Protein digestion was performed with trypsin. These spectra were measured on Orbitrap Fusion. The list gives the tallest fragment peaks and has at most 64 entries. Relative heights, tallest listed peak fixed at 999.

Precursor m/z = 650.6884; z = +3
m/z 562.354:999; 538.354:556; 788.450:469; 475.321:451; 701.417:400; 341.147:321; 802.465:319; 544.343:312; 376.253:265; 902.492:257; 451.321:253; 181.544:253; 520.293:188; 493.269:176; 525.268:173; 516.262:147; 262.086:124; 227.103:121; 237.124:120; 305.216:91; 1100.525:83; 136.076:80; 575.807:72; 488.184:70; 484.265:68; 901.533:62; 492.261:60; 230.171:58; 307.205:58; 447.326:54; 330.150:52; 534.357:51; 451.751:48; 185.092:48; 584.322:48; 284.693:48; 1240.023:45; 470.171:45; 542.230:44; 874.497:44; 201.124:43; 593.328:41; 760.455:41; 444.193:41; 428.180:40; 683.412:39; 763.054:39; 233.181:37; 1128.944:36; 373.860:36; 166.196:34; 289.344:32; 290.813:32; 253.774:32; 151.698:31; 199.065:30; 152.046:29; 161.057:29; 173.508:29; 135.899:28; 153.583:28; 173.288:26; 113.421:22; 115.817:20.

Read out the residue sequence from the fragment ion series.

Precursor neutral mass is 1949.043 Da (m/z 650.6884, charge state 3+).

We read the y series from the C-terminus, starting from water plus a proton (19.018):
y1 451.321: +432.303 = K(+304.21)
y2 538.354: +87.033 = S
y3 701.417: +163.063 = Y
y4 802.465: +101.048 = T
y5 901.533: +99.068 = V
Last y ion to whole peptide (MH+): 1048.52 = a gap of unknown composition

b-ion ladder, read starting at the N-terminus, from a single proton (1.007):
b1 376.253: +375.246 = A with the terminal +304.21
b2 475.321: +99.068 = V
b3 562.354: +87.033 = S
b5 788.450: +226.096 = a gap, perhaps E + P
b6 902.492: +114.042 = N

From b 902.492, y 901.533 and the neutral mass: 147.03 = M(+15.99)

Reading, N- to C-terminus: [TMTpro]-AVS[gap 226.096]NM[Oxidation]VTYSK[TMTpro] (unresolved stretches are given as masses).

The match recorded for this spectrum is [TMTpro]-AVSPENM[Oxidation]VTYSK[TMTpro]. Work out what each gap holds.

- PE: calculated 226.095, observed 226.096
Peptide mass: 1949.043 Da (calculated).

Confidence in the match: high, 99%
What each peak is: 451.321 [y1], 538.354 [y2], 701.417 [y3], 802.465 [y4], 901.533 [y5], 376.253 [b1], 475.321 [b2], 562.354 [b3], 788.450 [b5], 902.492 [b6], 683.412 [y3-H2O], 544.343 [b3-H2O], 447.326 [a2], 534.357 [a3], 760.455 [a5], 874.497 [a6], 185.092 [int(SP)], 201.124 [int(VT)], 227.103 [int(PE)], 262.086 [int(NM[Oxidation])], 341.147 [int(PEN)], 428.180 [int(SPEN)], 488.184 [int(PENM[Oxidation])], 136.076 [imm. Y], 305.216 [whole tag]